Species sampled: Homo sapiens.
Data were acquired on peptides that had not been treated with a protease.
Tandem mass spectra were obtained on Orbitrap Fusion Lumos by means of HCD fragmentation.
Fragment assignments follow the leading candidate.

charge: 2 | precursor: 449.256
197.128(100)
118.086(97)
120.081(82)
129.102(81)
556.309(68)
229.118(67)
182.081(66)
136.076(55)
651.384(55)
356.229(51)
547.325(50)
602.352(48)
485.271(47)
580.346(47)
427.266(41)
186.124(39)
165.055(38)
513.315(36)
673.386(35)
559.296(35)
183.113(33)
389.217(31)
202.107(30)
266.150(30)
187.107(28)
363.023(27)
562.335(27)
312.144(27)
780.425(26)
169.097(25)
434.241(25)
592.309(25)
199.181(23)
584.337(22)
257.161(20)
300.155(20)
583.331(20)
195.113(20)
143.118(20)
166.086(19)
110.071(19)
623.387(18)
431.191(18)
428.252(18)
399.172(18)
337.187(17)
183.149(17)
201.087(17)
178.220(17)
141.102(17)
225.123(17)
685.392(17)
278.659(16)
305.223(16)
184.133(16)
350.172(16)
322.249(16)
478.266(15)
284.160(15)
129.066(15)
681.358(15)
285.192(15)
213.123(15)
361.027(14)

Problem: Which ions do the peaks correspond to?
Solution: y1 +V = 118.086; y6 = 602.352; y7 +A = 673.386; b2 +(-17.03)-QL = 225.123; b6 = 580.346; b7 +A = 651.384; b8 +E = 780.425; y2-H2O = 229.118; y3-H2O = 300.155; y6-H2O = 584.337; b6-H2O = 562.335; a2 = 197.128; a7 = 623.387; internal AGK = 257.161; internal GKV = 285.192; internal AGKV = 356.229; internal KVAE = 428.252

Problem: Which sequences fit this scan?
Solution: {"(-17.03)-QLAGKVAEV": "secure, 99%"}